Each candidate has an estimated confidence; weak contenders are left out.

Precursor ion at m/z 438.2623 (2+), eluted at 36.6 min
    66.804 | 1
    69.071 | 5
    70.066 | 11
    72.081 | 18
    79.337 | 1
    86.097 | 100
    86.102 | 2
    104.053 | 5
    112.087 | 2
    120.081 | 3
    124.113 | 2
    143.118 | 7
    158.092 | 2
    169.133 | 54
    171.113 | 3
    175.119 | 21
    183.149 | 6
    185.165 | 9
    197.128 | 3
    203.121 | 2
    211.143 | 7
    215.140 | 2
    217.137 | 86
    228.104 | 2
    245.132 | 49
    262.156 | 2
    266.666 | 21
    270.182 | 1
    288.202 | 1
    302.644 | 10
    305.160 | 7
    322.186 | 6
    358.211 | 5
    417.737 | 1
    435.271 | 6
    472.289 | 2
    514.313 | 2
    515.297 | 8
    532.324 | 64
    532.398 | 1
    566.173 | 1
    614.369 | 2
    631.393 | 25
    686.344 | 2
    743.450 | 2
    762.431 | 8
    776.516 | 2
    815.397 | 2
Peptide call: IMVPLFR (firm)
Modified residues: none
Formula: C42H70N10O8S
Matched intensity: 89%
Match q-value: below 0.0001
Species: Echinococcus multilocularis
Residues the ladder does not order: none
Assignments: immonium P 70.066, immonium V 72.081, immonium L/I 86.097, immonium M 104.053, immonium R-NH3 112.087, immonium F 120.081, y1-NH3+ 158.092, internal-VP-CO 169.133, y1+ 175.119, internal-PL-CO 183.149, internal-VP 197.128, internal-PL 211.143, a2+ 217.137, b2+ 245.132, y4++ 266.666, y2-NH3+ 305.160, y2+ 322.186, internal-PLF 358.211, y3+ 435.271, y4-H2O+ 514.313, y4-NH3+ 515.297, y4+ 532.324, y5-NH3+ 614.369, y5+ 631.393, y6+ 762.431

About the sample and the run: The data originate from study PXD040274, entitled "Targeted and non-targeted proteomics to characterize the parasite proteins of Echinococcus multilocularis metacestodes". Species: Echinococcus multilocularis. The peptides result from digestion with trypsin. Fragmentation technique: HCD.